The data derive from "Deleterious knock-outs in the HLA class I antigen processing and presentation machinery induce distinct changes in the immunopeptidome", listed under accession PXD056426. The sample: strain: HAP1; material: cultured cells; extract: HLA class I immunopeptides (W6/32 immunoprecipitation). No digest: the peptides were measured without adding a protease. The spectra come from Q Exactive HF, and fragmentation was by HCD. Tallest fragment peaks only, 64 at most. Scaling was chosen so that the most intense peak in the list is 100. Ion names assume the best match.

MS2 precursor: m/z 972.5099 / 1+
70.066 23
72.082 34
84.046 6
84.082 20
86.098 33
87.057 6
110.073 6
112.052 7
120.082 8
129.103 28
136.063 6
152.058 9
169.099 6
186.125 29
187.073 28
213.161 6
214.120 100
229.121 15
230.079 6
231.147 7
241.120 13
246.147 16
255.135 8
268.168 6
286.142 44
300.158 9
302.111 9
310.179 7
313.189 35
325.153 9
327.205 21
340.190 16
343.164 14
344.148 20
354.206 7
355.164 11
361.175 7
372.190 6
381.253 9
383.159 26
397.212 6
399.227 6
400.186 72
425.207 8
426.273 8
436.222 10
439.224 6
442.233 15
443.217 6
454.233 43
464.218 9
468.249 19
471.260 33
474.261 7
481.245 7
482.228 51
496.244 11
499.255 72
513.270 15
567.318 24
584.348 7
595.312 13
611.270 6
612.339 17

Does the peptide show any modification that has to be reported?
No.

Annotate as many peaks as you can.
246.15 -> y2 | 361.18 -> y3 | 474.26 -> y4 | 187.07 -> b2 | 286.14 -> b3 | 400.19 -> b4 | 499.26 -> b5 | 612.34 -> b6 | 343.16 -> y3-H2O | 383.16 -> b4-NH3 | 481.25 -> b5-H2O | 482.23 -> b5-NH3 | 595.31 -> b6-NH3 | 372.19 -> a4 | 471.26 -> a5 | 584.35 -> a6 | 313.19 -> internal VNV | 327.21 -> internal NVL | 426.27 -> internal VNVL | 442.23 -> internal EVNV | 72.08 -> immonium V | 84.05 -> immonium E-H2O | 86.10 -> immonium L/I | 87.06 -> immonium N

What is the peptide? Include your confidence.
GEVNVLDNL (prob. 99%)

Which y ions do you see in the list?
y2, y3 and y4.

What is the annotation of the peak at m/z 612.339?
The ion b6 gives the peak at m/z 612.339; it corresponds to the first 6 residues (GEVNVL), charge 1+.

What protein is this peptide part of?
E3 ubiquitin-protein ligase TRIM22 (TRIM22, Q8IYM9), residues 208 to 216.

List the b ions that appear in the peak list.
b2, b3, b4, b5 and b6.